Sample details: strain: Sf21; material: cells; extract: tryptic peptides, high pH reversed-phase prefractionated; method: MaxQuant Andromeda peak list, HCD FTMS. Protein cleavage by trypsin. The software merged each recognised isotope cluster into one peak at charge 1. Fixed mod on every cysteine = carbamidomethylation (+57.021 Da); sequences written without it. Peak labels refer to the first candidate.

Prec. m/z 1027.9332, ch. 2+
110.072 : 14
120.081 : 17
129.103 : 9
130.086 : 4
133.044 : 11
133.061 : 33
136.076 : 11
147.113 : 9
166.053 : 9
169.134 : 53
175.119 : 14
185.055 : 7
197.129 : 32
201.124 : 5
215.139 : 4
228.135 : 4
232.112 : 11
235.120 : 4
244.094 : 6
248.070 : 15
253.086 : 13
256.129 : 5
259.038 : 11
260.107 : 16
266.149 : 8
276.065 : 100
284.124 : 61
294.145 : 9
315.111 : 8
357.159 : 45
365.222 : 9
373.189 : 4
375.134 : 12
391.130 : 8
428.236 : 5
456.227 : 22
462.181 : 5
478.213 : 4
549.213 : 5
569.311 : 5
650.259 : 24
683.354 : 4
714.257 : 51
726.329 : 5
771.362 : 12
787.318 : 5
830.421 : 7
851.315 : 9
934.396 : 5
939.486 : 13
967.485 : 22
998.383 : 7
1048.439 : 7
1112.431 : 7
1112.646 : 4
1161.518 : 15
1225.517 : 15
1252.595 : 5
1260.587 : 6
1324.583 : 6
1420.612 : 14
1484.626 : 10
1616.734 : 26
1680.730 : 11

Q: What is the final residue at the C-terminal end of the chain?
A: Methionine (M).

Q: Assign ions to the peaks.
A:
* 110.072 = immonium H
* 120.081 = immonium F
* 133.044 = immonium C(cam)
* 166.053 = y1
* 248.070 = a2
* 253.086 = y2
* 276.065 = b2
* 315.111 = internal PGC
* 357.159 = internal CVP
* 373.189 = internal CVL
* 375.134 = b3
* 456.227 = internal CVPV
* 462.181 = internal PGCF
* 549.213 = internal PGCFS
* 569.311 = internal PVCVL
* 650.259 = y6-CH4SO
* 683.354 = internal PVCVLN
* 714.257 = y6
* 787.318 = y7-CH4SO
* 851.315 = y7
* 998.383 = y8
* 1112.431 = y9
* 1161.518 = y10-CH4SO
* 1225.517 = y10
* 1260.587 = y11-CH4SO
* 1324.583 = y11
* 1420.612 = y12-CH4SO
* 1484.626 = y12
* 1616.734 = y14-CH4SO
* 1680.730 = y14

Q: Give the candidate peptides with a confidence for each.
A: DCVPVCVLNFHPGCFSM(+15.99) - 0.98

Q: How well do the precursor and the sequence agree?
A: Against the calculated m/z of 1027.9332, the error is 0.0 ppm.

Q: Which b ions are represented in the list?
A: b2 and b3.